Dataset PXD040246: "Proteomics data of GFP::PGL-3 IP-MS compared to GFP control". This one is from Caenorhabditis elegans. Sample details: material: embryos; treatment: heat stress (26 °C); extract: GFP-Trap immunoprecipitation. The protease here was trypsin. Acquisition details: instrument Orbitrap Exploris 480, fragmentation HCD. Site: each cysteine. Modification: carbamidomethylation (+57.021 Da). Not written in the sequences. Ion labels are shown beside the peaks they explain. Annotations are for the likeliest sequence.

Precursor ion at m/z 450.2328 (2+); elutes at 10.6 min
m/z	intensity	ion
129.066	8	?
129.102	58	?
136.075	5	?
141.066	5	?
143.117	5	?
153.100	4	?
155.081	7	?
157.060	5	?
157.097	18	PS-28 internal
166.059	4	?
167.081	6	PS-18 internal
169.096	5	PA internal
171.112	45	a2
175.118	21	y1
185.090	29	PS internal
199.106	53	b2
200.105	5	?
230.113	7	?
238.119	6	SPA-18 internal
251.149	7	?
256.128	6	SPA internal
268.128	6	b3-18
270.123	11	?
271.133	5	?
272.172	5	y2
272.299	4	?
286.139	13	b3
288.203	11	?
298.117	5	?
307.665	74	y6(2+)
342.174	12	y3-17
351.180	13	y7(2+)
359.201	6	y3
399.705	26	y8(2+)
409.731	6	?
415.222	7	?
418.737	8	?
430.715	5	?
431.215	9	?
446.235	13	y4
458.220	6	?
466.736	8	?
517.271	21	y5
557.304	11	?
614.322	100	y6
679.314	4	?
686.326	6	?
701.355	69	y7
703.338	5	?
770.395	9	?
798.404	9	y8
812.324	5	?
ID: TPSPASSPR (99%)
Formula: C37H62N12O14 | Theoretical neutral mass: 898.4508 Da | Share of listed intensity explained: 69% | Bonds covered: 8 of 8 | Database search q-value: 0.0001 | Source protein: Serine/threonine-protein phosphatase 4 regulatory subunit 3-like central domain-containing protein (smk-1, H2KYN6) | Observed mass: 898.451 Da | Order taken from the database: none